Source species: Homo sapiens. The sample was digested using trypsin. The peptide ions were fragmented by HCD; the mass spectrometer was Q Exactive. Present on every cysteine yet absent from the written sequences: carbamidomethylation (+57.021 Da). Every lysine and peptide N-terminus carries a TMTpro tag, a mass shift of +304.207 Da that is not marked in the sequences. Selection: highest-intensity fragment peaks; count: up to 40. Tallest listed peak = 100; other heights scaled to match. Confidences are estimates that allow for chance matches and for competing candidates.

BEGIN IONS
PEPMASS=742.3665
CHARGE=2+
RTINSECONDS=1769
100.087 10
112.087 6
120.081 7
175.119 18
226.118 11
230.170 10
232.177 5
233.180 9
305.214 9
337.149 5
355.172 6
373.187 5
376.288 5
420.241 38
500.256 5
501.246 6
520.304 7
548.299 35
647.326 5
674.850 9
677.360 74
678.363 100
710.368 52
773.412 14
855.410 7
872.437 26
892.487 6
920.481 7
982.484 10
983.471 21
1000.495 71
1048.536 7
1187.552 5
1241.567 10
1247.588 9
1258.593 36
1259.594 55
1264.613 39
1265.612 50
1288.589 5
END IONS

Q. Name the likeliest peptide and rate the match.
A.
1) DQPQFQNM[Oxidation]R (0.99)

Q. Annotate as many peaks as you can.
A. 112.09 immonium R-17, 120.08 immonium F, 175.12 y1, 305.21 whole tag, 420.24 b1, 500.26 y4-64, 520.30 a2, 548.30 b2, 647.33 y5-64, 710.37 precursor-64^2, 773.41 b4, 872.44 y7-64, 892.49 a5, 920.48 b5, 1000.50 y8-64, 1048.54 b6